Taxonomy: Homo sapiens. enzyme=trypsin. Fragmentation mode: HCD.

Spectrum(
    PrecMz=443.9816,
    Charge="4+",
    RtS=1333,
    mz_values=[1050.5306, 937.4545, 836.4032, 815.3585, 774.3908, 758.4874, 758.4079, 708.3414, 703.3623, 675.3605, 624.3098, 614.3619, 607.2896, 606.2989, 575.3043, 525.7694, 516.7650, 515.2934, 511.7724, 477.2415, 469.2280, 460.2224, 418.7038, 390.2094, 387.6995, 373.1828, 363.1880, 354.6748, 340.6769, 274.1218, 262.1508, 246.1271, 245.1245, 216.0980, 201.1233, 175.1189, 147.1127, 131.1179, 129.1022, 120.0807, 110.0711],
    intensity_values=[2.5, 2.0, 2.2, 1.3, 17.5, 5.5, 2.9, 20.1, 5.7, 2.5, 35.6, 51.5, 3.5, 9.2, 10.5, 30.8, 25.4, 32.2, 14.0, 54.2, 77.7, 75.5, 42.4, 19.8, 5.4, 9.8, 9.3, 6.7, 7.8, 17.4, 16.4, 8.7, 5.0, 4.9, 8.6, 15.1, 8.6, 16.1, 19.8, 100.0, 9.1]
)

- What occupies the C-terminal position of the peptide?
  R = arginine.

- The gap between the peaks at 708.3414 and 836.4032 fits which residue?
  Peak-to-peak difference 128.0618; matches glutamine (Q), residue mass 128.0586.

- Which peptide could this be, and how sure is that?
  LRDEGHQTLVFSQSR
P(correct): 99%

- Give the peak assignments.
  immonium H at 110.0711; immonium F at 120.0807; y1 at 175.1189; int SQ at 216.0980; y2-NH3 at 245.1245; y2 at 262.1508; b6²⁺ at 354.6748; y3-NH3 at 373.1828; y3 at 390.2094; b7²⁺ at 418.7038; b8²⁺ at 469.2280; y4 at 477.2415; b9-H2O²⁺ at 516.7650; b9²⁺ at 525.7694; b10²⁺ at 575.3043; y5-H2O at 606.2989; y5-NH3 at 607.2896; y5 at 624.3098; b6 at 708.3414; b7 at 836.4032; b8 at 937.4545; b9 at 1050.5306

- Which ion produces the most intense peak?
  m/z 120.0807: immonium F, the immonium ion of phenylalanine.

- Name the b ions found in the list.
  b6, b7, b8, b9 and b10.

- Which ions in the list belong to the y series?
  y1, y2, y3, y4 and y5.